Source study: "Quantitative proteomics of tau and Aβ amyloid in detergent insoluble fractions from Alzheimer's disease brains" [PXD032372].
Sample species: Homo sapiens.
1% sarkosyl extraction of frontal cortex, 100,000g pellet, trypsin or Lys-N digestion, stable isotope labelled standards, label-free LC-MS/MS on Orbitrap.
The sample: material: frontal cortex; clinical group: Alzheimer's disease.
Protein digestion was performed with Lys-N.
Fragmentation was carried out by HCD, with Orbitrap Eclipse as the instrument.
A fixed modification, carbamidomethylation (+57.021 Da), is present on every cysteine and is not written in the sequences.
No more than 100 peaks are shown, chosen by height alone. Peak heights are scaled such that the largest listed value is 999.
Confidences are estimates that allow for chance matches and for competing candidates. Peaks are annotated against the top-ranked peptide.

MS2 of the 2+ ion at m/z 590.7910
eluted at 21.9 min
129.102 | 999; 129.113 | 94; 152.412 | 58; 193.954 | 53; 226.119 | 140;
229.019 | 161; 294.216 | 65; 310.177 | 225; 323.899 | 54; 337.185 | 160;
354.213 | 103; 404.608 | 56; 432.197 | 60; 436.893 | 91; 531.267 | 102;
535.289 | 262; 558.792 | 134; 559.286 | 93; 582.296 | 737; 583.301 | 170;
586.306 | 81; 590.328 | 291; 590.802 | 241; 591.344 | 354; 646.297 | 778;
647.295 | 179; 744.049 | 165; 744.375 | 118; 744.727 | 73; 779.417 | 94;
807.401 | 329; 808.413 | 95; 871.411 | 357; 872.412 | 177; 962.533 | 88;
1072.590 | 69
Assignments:
310.177: y2 +KY
535.289: y4 +PQ
432.197: b3 +RM[Oxidation]Q
531.267: b4 +V
646.297: b5 +D
871.411: b7 +PQ
582.296: b5-64
129.113: a1
558.792: prec-64(2+)
354.213: int. PQK
583.301: b5-64 M+1
647.295: b5 M+1
872.412: b7 M+1
Proposed peptide: RM[Oxidation]QVDPQKY
Posterior probability: 0.99
Competing matches: none found
Mods: oxidation on M2
Calculated monoisotopic mass: 1179.5706 Da
Cleavages seen: 4 of 8
From protein: Solute carrier family 25 member 3 (SLC25A3, Q00325)
Protein positions: 92-100
Protein's organism: Homo sapiens
Measured neutral mass: 1179.567 Da
Cleavage: one end was not made by the enzyme